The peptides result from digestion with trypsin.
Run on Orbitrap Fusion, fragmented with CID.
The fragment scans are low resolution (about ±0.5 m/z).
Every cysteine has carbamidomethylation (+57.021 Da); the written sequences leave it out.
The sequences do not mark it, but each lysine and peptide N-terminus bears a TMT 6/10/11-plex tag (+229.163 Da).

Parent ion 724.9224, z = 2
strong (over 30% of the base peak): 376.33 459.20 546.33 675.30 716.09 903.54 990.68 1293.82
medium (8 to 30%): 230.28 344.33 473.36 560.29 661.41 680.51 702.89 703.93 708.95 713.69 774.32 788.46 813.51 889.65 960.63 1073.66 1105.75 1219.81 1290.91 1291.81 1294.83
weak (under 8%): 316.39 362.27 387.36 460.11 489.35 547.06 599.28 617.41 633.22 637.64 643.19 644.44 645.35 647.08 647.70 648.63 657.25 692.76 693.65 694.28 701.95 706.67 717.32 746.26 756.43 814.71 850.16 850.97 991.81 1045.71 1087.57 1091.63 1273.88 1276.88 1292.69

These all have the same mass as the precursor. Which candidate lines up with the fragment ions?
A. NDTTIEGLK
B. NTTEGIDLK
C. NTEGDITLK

A = NDTTIEGLK.

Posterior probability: 0.99
Ion assignments: 376.33 y1; 489.35 y2; 546.33 y3; 675.30 y4; 788.46 y5; 889.65 y6; 990.68 y7; 1105.75 y8; 344.33 b1; 459.20 b2; 560.29 b3; 661.41 b4; 774.32 b5; 903.54 b6; 960.63 b7; 1073.66 b8; 1087.57 y8-18; 644.44 b4-17; 756.43 b5-18; 316.39 a1; 1045.71 a8; 716.09 precursor-18^2; 460.11 b2+i; 991.81 y7+i